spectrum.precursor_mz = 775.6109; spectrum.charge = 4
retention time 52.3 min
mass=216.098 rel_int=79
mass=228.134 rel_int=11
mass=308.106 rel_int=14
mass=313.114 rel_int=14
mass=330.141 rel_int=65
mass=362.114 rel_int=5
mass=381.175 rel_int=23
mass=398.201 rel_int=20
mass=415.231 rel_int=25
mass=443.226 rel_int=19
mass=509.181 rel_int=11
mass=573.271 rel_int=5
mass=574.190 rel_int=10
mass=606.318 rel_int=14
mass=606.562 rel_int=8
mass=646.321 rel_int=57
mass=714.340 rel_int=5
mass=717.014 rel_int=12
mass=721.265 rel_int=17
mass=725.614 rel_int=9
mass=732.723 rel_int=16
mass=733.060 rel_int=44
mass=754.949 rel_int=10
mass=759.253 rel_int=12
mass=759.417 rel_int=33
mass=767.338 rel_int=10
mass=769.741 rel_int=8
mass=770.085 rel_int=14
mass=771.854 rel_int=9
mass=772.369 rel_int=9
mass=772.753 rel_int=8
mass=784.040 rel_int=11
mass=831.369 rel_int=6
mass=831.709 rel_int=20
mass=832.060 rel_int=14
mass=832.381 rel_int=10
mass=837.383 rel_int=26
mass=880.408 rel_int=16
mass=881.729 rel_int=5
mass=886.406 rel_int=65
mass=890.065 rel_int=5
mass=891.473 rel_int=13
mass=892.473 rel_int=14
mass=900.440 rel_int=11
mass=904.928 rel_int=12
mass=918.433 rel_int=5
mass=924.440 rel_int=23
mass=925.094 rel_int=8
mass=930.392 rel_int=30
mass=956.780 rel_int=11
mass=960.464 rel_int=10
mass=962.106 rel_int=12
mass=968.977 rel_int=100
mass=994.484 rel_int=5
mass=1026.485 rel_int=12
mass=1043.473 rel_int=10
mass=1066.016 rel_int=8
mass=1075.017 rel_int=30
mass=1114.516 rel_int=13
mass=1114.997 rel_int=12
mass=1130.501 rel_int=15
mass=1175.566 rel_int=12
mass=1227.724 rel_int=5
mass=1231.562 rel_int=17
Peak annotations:
y6 767.338
y7 930.392
y8 1043.473
y9 1130.501
y10 1231.562
y15++ 900.440
y16++ 968.977
y16+++ 646.321
y17++ 1026.485
y18++ 1075.017
y18+++ 717.014
y20++ 1175.566
y20+++ 784.040
y21+++ 837.383
y22+++ 886.406
y24+++ 962.106
b2 216.098
b3 330.141
b4 443.226
b21+++ 831.709
y12-H2O++ 714.340
y16-NH3++ 960.464
y18-H2O++ 1066.016
b3-NH3 313.114
b5-NH3 573.271
a4 415.231
int NI 228.134
int FC[+57.0215] 308.106
int C[+57.0215]SN 362.114
int FC[+57.0215]SN 509.181
Best candidate: TNNIFC[+57.0215]SNPN[+0.9840]HRTPTLTSIYC[+57.0215]RGC[+57.0215]SK
ID confidence: very high
Chemical formula: C128H203N41O43S3; Theoretical neutral mass: 3098.4121 Da; Order not shown by the fragments: T1-N2, S7-N8, R12-L16, R22-K26

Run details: The sample was prepared from Homo sapiens. The sample: strain: U2OS; treatment: hydroxyurea; time: 24 h; extract: His10-SUMO-2 conjugate purification (denaturing). The digestion used trypsin. Method used for fragmentation: HCD.